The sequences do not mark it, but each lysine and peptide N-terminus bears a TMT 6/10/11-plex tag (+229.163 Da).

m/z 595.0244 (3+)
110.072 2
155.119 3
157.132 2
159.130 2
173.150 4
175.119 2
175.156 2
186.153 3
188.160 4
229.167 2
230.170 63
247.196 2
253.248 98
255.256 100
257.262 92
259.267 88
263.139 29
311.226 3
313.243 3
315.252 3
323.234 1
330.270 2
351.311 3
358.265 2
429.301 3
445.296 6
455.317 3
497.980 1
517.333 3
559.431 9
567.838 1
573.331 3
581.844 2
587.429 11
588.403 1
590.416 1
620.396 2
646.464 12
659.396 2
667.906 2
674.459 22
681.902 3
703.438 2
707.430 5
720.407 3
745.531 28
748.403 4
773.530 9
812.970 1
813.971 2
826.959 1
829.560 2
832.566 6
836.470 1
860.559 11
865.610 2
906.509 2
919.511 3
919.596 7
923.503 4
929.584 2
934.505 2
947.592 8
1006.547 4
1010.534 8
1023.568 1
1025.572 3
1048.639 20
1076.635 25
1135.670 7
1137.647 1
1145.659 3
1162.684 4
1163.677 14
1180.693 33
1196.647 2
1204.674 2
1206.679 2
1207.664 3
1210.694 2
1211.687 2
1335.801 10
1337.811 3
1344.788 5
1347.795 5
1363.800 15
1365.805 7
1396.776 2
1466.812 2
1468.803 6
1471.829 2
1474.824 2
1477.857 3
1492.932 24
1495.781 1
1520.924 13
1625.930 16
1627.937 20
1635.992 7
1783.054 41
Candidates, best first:
- KSVSSESKPF 0.99
Modified residues: only the fixed ones; Elemental formula: C72[13C]12H138N15[15N]3O23; Monoisotopic mass: 1782.0496 Da; Backbone bonds with an ion: 8 of 9; Protein: Cupin type-1 domain-containing protein (KIW84_056028, A0A9D4X1R0); Residues: 245-254; Taxon: Pisum sativum; Cleavage: one end was not made by the enzyme
Peak labels: 263.14 = y2; 620.40 = y3; 707.43 = y4; 836.47 = y5; 923.50 = y6; 1010.53 = y7; 587.43 = b1; 674.46 = b2; 773.53 = b3; 860.56 = b4; 947.59 = b5; 1076.64 = b6; 1520.92 = b8; 929.58 = b5-18; 1145.66 = b7-18; 573.33 = b7-18^2+; 559.43 = a1; 646.46 = a2; 745.53 = a3; 832.57 = a4; 919.60 = a5; 1048.64 = a6; 1492.93 = a8; 1783.05 = prec; 230.17 = intact tag

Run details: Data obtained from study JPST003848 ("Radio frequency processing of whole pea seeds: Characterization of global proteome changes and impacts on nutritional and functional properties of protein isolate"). The sample material stems from Lathyrus oleraceus subsp. oleraceus. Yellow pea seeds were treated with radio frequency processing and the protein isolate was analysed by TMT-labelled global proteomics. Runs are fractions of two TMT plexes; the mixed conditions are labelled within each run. The proteins were cleaved with trypsin. Run on Q Exactive.